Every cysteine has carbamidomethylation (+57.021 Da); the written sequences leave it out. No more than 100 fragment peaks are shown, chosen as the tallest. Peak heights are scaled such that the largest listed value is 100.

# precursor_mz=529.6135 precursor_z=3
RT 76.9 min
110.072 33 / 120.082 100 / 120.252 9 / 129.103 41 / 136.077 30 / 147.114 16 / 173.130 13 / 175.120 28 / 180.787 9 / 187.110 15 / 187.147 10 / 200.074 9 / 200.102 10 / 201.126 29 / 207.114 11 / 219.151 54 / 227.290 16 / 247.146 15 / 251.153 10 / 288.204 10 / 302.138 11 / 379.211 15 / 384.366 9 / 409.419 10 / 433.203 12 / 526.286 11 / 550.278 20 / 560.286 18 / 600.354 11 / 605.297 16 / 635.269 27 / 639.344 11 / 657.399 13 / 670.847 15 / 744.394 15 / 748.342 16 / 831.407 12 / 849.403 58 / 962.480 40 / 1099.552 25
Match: VFIQHITLSDEER 99%
PTMs: none
Molecular formula: C70H111N19O23
Calculated mass: 1585.8100 Da
Mass error: +5.4 ppm
Cleavages seen: 9 of 12
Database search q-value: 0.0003
From protein: Helicase-like transcription factor (HLTF, Q14527)
Location: 663-675
Protein's organism: Homo sapiens
Neutral mass: 1585.819 Da
Explained peaks: 175.120 = y1, 433.203 = y3, 635.269 = y5, 748.342 = y6, 849.403 = y7, 962.480 = y8, 1099.552 = y9, 550.278 = y9(2+), 670.847 = y11(2+), 744.394 = y12(2+), 247.146 = b2, 605.297 = y10-18(2+), 219.151 = a2, 173.130 = int. LS-28, 201.126 = int. LS, 251.153 = int. HI, 379.211 = int. IQH, 110.072 = immonium H, 120.082 = immonium F

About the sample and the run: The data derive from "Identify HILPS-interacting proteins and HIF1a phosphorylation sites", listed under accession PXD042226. Sample origin: Homo sapiens. Sample conditions: material: RNA pull-down eluate; treatment: bait: biotinylated sense HILPS RNA. For digestion, trypsin was used. The mass spectrometer used was Q Exactive, with HCD as the fragmentation method.